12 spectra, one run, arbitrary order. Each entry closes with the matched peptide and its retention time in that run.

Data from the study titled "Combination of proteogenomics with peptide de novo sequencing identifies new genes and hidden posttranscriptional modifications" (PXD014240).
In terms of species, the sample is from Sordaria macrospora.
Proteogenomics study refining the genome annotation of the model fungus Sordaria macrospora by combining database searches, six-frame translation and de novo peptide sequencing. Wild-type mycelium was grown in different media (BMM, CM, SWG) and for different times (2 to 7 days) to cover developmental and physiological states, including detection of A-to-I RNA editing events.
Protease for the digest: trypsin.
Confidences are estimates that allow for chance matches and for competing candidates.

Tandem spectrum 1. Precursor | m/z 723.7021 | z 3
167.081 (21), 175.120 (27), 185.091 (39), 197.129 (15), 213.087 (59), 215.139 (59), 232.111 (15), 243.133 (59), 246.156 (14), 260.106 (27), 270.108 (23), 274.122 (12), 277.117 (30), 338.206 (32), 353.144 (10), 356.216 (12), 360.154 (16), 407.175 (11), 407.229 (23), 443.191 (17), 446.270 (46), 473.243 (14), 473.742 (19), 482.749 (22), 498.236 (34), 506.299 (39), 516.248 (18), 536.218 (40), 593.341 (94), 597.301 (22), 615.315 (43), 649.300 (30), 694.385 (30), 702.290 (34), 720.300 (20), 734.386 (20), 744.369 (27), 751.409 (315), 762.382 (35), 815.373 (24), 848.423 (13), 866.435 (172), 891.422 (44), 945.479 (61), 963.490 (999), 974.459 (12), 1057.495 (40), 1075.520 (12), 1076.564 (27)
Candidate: ELIC(+57.02)VFETTLPDGTFSIAR
Probability: 0.99
Fragment assignments: 175.12 is y1+ | 246.16 is y2+ | 446.27 is y4+ | 593.34 is y5+ | 694.39 is y6+ | 751.41 is y7+ | 866.44 is y8+ | 963.49 is y9+ | 1076.56 is y10+ | 243.13 is b2+ | 356.22 is b3+ | 516.25 is b4+ | 615.32 is b5+ | 762.38 is b6+ | 891.42 is b7+ | 734.39 is y7-NH3+ | 848.42 is y8-H2O+ | 945.48 is y9-H2O+ | 473.24 is y9-H2O++ | 473.74 is y9-NH3++ | 338.21 is b3-H2O+ | 498.24 is b4-H2O+ | 597.30 is b5-H2O+ | 744.37 is b6-H2O+ | 974.46 is b8-H2O+ | 1075.52 is b9-H2O+ | 215.14 is a2+ | 185.09 is internal-PD-CO | 213.09 is internal-PD | 232.11 is internal-C(+57.02)V-CO | 260.11 is internal-C(+57.02)V | 270.11 is internal-PDG | 274.12 is internal-IC(+57.02) | 277.12 is internal-FE | 407.18 is internal-C(+57.02)VF | 536.22 is internal-C(+57.02)VFE
Elution time: 94.6 minutes

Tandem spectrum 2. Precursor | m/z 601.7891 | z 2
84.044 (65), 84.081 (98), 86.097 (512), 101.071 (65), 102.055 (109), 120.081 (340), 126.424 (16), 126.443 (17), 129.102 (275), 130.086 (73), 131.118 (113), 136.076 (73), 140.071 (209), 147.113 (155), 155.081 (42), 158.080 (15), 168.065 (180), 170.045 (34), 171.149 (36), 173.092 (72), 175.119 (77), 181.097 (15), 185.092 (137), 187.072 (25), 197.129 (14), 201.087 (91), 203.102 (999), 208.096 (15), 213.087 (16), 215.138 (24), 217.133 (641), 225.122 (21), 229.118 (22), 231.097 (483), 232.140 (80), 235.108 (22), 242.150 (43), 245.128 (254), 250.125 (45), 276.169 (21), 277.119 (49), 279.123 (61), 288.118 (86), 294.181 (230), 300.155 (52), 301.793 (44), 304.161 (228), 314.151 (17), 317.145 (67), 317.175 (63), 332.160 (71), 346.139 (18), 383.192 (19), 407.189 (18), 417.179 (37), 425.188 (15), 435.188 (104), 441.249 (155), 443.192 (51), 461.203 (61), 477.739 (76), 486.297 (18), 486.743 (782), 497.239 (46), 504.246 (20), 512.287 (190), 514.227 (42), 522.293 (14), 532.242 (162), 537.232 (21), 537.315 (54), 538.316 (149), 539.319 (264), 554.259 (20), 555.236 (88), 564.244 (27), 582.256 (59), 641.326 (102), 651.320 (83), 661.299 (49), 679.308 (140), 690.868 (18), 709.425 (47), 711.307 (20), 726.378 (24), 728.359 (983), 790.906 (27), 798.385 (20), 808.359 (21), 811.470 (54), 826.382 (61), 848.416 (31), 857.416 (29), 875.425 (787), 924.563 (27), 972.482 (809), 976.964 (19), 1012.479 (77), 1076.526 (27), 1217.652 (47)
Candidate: TEPFSEAFFK
Probability: 0.99
Fragment assignments: 147.11 is y1+ | 294.18 is y2+ | 441.25 is y3+ | 512.29 is y4+ | 641.33 is y5+ | 728.36 is y6+ | 875.43 is y7+ | 972.48 is y8+ | 486.74 is y8++ | 231.10 is b2+ | 129.10 is y1-H2O+ | 130.09 is y1-NH3+ | 276.17 is y2-H2O+ | 857.42 is y7-H2O+ | 477.74 is y8-H2O++ | 213.09 is b2-H2O+ | 203.10 is a2+ | 300.16 is a3+ | 173.09 is internal-EA-CO | 201.09 is internal-EA | 217.13 is internal-PF-CO | 235.11 is internal-FS | 245.13 is internal-PF | 288.12 is internal-SEA | 314.15 is internal-PFS-H2O | 332.16 is internal-PFS | 435.19 is internal-FSEA | 461.20 is internal-EPFS | 532.24 is internal-PFSEA | 679.31 is internal-PFSEAF | 84.04 is immonium E-H2O | 84.08 is immonium K-NH3 | 102.06 is immonium E | 120.08 is immonium F
Elution time: 59.1 minutes

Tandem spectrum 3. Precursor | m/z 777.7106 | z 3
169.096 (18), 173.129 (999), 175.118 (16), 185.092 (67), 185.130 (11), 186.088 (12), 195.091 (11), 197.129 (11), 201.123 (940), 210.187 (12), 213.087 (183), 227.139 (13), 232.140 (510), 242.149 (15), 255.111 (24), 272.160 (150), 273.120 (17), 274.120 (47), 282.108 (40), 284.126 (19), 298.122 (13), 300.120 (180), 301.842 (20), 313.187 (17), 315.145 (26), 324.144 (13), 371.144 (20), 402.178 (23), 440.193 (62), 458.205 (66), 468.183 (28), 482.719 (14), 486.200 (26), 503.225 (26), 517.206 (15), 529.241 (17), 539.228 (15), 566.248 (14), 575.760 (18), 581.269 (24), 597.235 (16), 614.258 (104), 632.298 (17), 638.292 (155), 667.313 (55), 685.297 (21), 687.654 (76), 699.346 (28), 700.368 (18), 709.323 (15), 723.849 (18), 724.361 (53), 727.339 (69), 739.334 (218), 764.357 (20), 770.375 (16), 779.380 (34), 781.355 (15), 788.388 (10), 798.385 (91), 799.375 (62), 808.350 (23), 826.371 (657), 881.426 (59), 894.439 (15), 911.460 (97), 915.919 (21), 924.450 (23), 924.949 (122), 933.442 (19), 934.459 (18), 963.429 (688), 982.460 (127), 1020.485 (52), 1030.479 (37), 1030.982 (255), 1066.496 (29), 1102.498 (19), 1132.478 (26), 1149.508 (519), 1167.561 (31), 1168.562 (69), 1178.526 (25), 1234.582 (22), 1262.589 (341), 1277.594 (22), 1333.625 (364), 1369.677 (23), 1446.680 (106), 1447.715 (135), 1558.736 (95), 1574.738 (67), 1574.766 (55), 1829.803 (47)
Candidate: SLAPDSWQLALWHSTGSFDGR
Probability: 0.99
Fragment assignments: 175.12 is y1+ | 232.14 is y2+ | 581.27 is y5+ | 638.29 is y6+ | 739.33 is y7+ | 826.37 is y8+ | 963.43 is y9+ | 1149.51 is y10+ | 1262.59 is y11+ | 1333.63 is y12+ | 667.31 is y12++ | 723.85 is y13++ | 1574.77 is y14+ | 924.45 is y16++ | 1030.48 is y18++ | 201.12 is b2+ | 272.16 is b3+ | 808.35 is y8-H2O+ | 1132.48 is y10-NH3+ | 566.25 is y10-H2O++ | 779.38 is y14-NH3++ | 915.92 is y16-NH3++ | 788.39 is b14-NH3++ | 173.13 is a2+ | 169.10 is internal-AP | 185.09 is internal-PD-CO | 185.13 is internal-LA | 213.09 is internal-PD | 242.15 is internal-QL | 274.12 is internal-SW | 282.11 is internal-PDS-H2O | 284.13 is internal-APD | 300.12 is internal-PDS | 313.19 is internal-QLA | 315.15 is internal-WQ | 324.14 is internal-WH | 402.18 is internal-SWQ | 486.20 is internal-PDSW | 517.21 is internal-DSWQ | 614.26 is internal-PDSWQ | 727.34 is internal-PDSWQL
Elution time: 77.6 minutes

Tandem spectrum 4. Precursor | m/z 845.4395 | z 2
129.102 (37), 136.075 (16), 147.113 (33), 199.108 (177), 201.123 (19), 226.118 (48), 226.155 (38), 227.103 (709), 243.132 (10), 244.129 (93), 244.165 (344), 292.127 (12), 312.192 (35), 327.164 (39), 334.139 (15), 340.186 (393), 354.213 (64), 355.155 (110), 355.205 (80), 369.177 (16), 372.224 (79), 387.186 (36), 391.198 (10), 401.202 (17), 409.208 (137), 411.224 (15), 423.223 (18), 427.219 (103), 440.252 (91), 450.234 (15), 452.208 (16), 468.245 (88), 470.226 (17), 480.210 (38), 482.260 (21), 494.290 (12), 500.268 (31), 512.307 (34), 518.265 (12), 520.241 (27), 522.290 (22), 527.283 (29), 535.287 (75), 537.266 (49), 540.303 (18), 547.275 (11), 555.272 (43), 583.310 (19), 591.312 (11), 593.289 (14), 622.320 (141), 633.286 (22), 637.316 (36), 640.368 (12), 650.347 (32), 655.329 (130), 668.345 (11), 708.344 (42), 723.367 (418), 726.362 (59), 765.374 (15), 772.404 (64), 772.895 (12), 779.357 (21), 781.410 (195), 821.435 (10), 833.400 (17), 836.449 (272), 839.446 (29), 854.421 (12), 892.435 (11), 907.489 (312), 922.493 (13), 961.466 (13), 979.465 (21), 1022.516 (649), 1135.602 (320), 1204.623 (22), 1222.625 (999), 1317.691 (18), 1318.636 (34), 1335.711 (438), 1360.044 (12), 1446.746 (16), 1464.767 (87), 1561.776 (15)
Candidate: GAPELSLDAITSYQPK
Probability: 0.99
Fragment assignments: 147.11 is y1+ | 244.17 is y2+ | 372.22 is y3+ | 535.29 is y4+ | 622.32 is y5+ | 723.37 is y6+ | 836.45 is y7+ | 907.49 is y8+ | 1022.52 is y9+ | 1135.60 is y10+ | 1222.63 is y11+ | 1335.71 is y12+ | 1464.77 is y13+ | 781.41 is y14++ | 226.12 is b3+ | 468.25 is b5+ | 555.27 is b6+ | 854.42 is b9+ | 1318.64 is b13+ | 129.10 is y1-H2O+ | 226.16 is y2-H2O+ | 354.21 is y3-H2O+ | 518.27 is y4-NH3+ | 1204.62 is y11-H2O+ | 1317.69 is y12-H2O+ | 1446.75 is y13-H2O+ | 772.40 is y14-H2O++ | 772.90 is y14-NH3++ | 450.23 is b5-H2O+ | 537.27 is b6-H2O+ | 650.35 is b7-H2O+ | 765.37 is b8-H2O+ | 440.25 is a5+ | 527.28 is a6+ | 199.11 is internal-PE-CO | 201.12 is internal-LS | 227.10 is internal-PE | 243.13 is internal-EL | 292.13 is internal-YQ | 340.19 is internal-PEL | 387.19 is internal-SLDA | 401.20 is internal-DAIT | 411.22 is internal-APEL | 427.22 is internal-PELS | 480.21 is internal-TSYQ | 540.30 is internal-PELSL | 655.33 is internal-PELSLD | 136.08 is immonium Y
Elution time: 68.2 minutes

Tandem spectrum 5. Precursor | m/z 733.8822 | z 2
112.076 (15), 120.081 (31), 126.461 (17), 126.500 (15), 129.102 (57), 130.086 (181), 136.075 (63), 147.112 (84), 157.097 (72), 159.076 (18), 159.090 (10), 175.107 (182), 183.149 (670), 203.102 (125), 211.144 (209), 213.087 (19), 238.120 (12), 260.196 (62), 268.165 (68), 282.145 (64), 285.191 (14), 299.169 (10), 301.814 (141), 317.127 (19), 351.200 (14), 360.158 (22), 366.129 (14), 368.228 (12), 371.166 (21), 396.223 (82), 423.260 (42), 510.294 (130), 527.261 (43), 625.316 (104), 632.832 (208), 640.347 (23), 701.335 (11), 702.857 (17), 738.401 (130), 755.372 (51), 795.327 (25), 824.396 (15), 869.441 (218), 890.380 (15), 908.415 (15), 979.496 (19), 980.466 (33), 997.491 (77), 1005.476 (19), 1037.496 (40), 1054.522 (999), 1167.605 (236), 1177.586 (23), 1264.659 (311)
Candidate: TTPIGQMIDSYLK
Probability: 0.99
Fragment assignments: 147.11 is y1+ | 260.20 is y2+ | 423.26 is y3+ | 510.29 is y4+ | 625.32 is y5+ | 738.40 is y6+ | 869.44 is y7+ | 997.49 is y8+ | 1054.52 is y9+ | 1167.61 is y10+ | 1264.66 is y11+ | 632.83 is y11++ | 203.10 is b2+ | 129.10 is y1-H2O+ | 130.09 is y1-NH3+ | 979.50 is y8-H2O+ | 980.47 is y8-NH3+ | 1037.50 is y9-NH3+ | 282.15 is b3-H2O+ | 175.11 is a2+ | 183.15 is internal-PI-CO | 211.14 is internal-PI | 268.17 is internal-PIG | 299.17 is internal-IGQ | 317.13 is internal-GQM | 360.16 is internal-MID | 366.13 is internal-DSY | 396.22 is internal-PIGQ | 527.26 is internal-PIGQM | 640.35 is internal-PIGQMI | 136.08 is immonium Y
Elution time: 75.3 minutes

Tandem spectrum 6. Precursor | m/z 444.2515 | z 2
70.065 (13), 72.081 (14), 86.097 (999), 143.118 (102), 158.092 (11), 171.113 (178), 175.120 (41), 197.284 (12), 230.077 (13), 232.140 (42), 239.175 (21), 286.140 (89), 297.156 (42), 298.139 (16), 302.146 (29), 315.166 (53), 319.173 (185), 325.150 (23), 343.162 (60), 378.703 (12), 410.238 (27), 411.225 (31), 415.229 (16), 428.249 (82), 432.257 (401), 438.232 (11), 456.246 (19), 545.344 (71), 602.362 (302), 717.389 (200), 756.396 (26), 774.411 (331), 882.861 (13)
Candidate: LGDGLLSGR
Probability: 0.99
Fragment assignments: 175.12 is y1+ | 232.14 is y2+ | 319.17 is y3+ | 432.26 is y4+ | 545.34 is y5+ | 602.36 is y6+ | 717.39 is y7+ | 774.41 is y8+ | 171.11 is b2+ | 286.14 is b3+ | 343.16 is b4+ | 456.25 is b5+ | 158.09 is y1-NH3+ | 302.15 is y3-NH3+ | 415.23 is y4-NH3+ | 756.40 is y8-H2O+ | 378.70 is y8-H2O++ | 325.15 is b4-H2O+ | 438.23 is b5-H2O+ | 143.12 is a2+ | 315.17 is a4+ | 428.25 is a5+ | 230.08 is internal-GDG | 86.10 is immonium L/I
Elution time: 33.5 minutes

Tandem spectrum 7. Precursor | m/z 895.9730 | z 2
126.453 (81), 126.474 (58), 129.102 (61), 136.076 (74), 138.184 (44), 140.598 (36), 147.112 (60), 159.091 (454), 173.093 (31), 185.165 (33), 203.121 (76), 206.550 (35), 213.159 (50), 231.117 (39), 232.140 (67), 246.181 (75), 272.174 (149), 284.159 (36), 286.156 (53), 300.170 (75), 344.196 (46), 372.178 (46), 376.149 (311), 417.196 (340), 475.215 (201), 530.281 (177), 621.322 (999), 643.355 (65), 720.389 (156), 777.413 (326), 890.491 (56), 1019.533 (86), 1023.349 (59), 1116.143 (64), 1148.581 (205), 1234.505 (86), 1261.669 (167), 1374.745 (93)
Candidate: MVWLLEELGVPYDVK
Probability: 0.99
Fragment assignments: 147.11 is y1+ | 246.18 is y2+ | 621.32 is y5+ | 720.39 is y6+ | 777.41 is y7+ | 890.49 is y8+ | 1019.53 is y9+ | 1148.58 is y10+ | 1261.67 is y11+ | 1374.75 is y12+ | 231.12 is b2+ | 417.20 is b3+ | 530.28 is b4+ | 643.36 is b5+ | 129.10 is y1-H2O+ | 203.12 is a2+ | 272.17 is internal-WL-CO | 286.16 is internal-VW | 300.17 is internal-WL | 372.18 is internal-LEE | 376.15 is internal-PYD | 475.22 is internal-VPYD | 136.08 is immonium Y | 159.09 is immonium W
Elution time: 104.3 minutes

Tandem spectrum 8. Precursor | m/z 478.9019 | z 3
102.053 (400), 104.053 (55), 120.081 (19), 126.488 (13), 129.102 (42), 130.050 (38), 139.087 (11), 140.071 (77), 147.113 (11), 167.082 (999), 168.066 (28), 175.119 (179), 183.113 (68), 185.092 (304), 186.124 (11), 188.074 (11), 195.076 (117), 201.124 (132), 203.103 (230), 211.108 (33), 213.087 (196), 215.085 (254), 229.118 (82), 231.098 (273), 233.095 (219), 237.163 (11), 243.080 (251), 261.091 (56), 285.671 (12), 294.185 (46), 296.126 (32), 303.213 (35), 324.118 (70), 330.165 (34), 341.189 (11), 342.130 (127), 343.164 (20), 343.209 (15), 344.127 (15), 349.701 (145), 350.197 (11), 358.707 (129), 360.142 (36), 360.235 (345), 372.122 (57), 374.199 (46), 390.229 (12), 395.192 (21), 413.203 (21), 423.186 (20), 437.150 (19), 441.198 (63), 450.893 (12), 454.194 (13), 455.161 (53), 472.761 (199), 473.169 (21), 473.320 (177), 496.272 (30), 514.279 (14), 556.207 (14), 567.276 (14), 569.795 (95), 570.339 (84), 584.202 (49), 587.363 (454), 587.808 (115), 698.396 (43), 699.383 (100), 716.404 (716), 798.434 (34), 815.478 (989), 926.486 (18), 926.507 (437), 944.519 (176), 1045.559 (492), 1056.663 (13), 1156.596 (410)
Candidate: EMETEVENLGKR
Probability: 0.99
Fragment assignments: 175.12 is y1+ | 303.21 is y2+ | 360.24 is y3+ | 473.32 is y4+ | 237.16 is y4++ | 587.36 is y5+ | 294.19 is y5++ | 716.40 is y6+ | 358.71 is y6++ | 815.48 is y7+ | 944.52 is y8+ | 472.76 is y8++ | 1045.56 is y9+ | 587.81 is y10++ | 261.09 is b2+ | 343.21 is y3-NH3+ | 570.34 is y5-NH3+ | 285.67 is y5-NH3++ | 698.40 is y6-H2O+ | 699.38 is y6-NH3+ | 349.70 is y6-H2O++ | 350.20 is y6-NH3++ | 926.51 is y8-H2O+ | 514.28 is y9-H2O++ | 1156.60 is y10-H2O+ | 243.08 is b2-H2O+ | 372.12 is b3-H2O+ | 473.17 is b4-H2O+ | 102.05 is a1+ | 233.10 is a2+ | 186.12 is internal-GK | 201.12 is internal-EV-CO | 203.10 is internal-ET-CO | 211.11 is internal-EV-H2O | 213.09 is internal-ET-H2O | 229.12 is internal-EV | 231.10 is internal-ET | 330.17 is internal-TEV | 342.13 is internal-ETE-H2O | 343.16 is internal-VEN | 360.14 is internal-ETE | 104.05 is immonium M
Elution time: 25.1 minutes

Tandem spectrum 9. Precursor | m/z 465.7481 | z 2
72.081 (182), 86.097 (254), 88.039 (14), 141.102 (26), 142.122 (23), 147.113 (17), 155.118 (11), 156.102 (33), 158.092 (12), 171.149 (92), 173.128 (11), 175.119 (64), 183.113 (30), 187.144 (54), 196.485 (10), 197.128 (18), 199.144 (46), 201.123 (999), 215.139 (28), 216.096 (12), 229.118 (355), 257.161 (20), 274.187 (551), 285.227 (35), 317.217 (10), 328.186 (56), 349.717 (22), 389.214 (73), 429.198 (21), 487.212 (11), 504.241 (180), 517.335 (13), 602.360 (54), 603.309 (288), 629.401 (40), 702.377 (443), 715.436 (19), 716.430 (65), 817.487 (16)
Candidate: DIVVDDVR
Probability: 0.99
Fragment assignments: 175.12 is y1+ | 274.19 is y2+ | 389.21 is y3+ | 504.24 is y4+ | 603.31 is y5+ | 702.38 is y6+ | 229.12 is b2+ | 328.19 is b3+ | 158.09 is y1-NH3+ | 257.16 is y2-NH3+ | 487.21 is y4-NH3+ | 88.04 is a1+ | 201.12 is a2+ | 171.15 is internal-VV-CO | 199.14 is internal-VV | 429.20 is internal-VVDD | 72.08 is immonium V | 86.10 is immonium L/I
Elution time: 34.1 minutes

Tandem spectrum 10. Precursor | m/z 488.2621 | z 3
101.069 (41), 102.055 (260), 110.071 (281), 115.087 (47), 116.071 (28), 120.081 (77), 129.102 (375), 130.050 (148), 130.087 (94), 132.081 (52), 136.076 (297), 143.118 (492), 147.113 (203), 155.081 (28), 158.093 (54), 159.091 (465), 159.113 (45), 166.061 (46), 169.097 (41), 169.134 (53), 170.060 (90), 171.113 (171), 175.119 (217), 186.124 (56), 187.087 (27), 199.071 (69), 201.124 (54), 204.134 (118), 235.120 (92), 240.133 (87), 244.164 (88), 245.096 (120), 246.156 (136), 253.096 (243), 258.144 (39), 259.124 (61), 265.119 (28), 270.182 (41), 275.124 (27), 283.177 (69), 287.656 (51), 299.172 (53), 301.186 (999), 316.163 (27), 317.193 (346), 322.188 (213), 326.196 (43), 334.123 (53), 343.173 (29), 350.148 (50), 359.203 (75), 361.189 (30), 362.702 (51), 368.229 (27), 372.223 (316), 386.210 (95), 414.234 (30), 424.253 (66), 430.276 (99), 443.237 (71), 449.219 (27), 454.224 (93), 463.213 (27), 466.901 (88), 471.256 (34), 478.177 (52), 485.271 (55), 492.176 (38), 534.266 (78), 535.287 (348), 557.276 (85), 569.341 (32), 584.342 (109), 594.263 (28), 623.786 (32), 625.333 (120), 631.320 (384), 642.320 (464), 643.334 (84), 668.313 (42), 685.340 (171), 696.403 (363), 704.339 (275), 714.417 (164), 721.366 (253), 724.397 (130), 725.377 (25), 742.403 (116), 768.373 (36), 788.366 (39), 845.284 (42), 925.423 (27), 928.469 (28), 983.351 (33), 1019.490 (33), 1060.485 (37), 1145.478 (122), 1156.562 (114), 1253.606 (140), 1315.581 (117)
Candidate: EKKGEAVWYAPGK
Probability: 0.99
Fragment assignments: 147.11 is y1+ | 204.13 is y2+ | 301.19 is y3+ | 372.22 is y4+ | 535.29 is y5+ | 721.37 is y6+ | 361.19 is y6++ | 258.14 is b2+ | 643.33 is b6+ | 742.40 is b7+ | 129.10 is y1-H2O+ | 130.09 is y1-NH3+ | 186.12 is y2-H2O+ | 283.18 is y3-H2O+ | 704.34 is y6-NH3+ | 240.13 is b2-H2O+ | 368.23 is b3-H2O+ | 625.33 is b6-H2O+ | 724.40 is b7-H2O+ | 725.38 is b7-NH3+ | 362.70 is b7-H2O++ | 102.06 is a1+ | 714.42 is a7+ | 449.22 is internal-VWY | 136.08 is immonium Y | 159.09 is immonium W
Elution time: 15.9 minutes

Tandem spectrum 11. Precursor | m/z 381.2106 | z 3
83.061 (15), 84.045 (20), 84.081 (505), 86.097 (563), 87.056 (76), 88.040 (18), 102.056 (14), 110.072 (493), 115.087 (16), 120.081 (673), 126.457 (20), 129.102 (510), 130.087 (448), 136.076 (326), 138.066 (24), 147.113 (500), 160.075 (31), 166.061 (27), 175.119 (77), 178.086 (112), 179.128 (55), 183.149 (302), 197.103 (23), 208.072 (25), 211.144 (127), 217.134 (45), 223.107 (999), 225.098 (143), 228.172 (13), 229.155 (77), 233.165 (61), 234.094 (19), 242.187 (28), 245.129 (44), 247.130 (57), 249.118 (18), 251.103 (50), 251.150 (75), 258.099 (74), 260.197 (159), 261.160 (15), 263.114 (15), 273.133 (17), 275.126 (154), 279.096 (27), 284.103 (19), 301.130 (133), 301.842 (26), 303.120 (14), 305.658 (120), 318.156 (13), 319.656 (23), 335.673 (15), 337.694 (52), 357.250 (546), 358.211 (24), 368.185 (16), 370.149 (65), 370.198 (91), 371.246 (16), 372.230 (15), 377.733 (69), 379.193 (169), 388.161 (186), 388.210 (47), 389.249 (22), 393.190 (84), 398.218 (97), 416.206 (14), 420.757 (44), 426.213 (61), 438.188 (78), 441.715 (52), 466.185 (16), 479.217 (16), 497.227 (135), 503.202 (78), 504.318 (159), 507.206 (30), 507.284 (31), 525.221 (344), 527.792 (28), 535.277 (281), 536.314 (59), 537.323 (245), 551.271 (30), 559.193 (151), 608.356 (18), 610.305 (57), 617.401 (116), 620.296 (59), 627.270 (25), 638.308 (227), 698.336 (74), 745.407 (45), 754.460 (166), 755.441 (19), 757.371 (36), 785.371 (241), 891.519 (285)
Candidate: SYHHLFPLK
Probability: 0.99
Fragment assignments: 147.11 is y1+ | 260.20 is y2+ | 357.25 is y3+ | 179.13 is y3++ | 504.32 is y4+ | 617.40 is y5+ | 754.46 is y6+ | 377.73 is y6++ | 891.52 is y7+ | 527.79 is y8++ | 251.10 is b2+ | 388.16 is b3+ | 525.22 is b4+ | 263.11 is b4++ | 638.31 is b5+ | 319.66 is b5++ | 785.37 is b6+ | 393.19 is b6++ | 441.72 is b7++ | 129.10 is y1-H2O+ | 130.09 is y1-NH3+ | 242.19 is y2-H2O+ | 370.15 is b3-H2O+ | 507.21 is b4-H2O+ | 620.30 is b5-H2O+ | 223.11 is a2+ | 497.23 is a4+ | 610.31 is a5+ | 183.15 is internal-PL-CO | 211.14 is internal-PL | 217.13 is internal-FP-CO | 233.17 is internal-LF-CO | 245.13 is internal-FP | 247.13 is internal-HH-CO | 251.15 is internal-HL | 261.16 is internal-LF | 273.13 is internal-YH-CO | 275.13 is internal-HH | 301.13 is internal-YH | 358.21 is internal-LFP | 388.21 is internal-HHL | 398.22 is internal-HLF | 438.19 is internal-YHH | 535.28 is internal-HHLF | 551.27 is internal-YHHL | 84.08 is immonium K-NH3 | 86.10 is immonium L/I | 110.07 is immonium H | 120.08 is immonium F | 136.08 is immonium Y
Elution time: 23.4 minutes

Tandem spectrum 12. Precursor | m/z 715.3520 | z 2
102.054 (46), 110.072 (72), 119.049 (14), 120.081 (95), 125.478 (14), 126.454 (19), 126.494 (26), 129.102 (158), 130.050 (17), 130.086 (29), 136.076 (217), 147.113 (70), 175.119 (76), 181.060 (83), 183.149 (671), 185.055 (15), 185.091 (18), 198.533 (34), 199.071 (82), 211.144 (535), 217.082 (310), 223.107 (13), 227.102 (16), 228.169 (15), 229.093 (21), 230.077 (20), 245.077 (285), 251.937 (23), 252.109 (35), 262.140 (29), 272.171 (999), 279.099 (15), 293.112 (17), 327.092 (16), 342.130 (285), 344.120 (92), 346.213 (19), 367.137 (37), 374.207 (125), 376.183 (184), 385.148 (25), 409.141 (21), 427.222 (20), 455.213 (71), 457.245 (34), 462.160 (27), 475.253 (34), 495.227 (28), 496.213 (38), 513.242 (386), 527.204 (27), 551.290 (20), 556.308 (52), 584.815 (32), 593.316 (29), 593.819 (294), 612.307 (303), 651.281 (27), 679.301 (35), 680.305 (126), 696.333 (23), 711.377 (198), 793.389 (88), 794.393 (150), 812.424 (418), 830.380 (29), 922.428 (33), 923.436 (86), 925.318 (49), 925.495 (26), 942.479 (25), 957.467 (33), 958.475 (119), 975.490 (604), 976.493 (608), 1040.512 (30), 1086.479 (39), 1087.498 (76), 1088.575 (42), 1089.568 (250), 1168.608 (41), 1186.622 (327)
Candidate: DEPLYTVVHNDK
Probability: 0.99
Fragment assignments: 147.11 is y1+ | 262.14 is y2+ | 376.18 is y3+ | 513.24 is y4+ | 612.31 is y5+ | 711.38 is y6+ | 812.42 is y7+ | 975.49 is y8+ | 1088.58 is y9+ | 593.32 is y10++ | 245.08 is b2+ | 342.13 is b3+ | 455.21 is b4+ | 129.10 is y1-H2O+ | 130.09 is y1-NH3+ | 495.23 is y4-H2O+ | 496.21 is y4-NH3+ | 1168.61 is y10-NH3+ | 217.08 is a2+ | 427.22 is a4+ | 367.14 is internal-HND | 374.21 is internal-PLY | 475.25 is internal-PLYT | 102.05 is immonium E | 110.07 is immonium H | 136.08 is immonium Y | 976.49 is y8+ 13C
Elution time: 34.3 minutes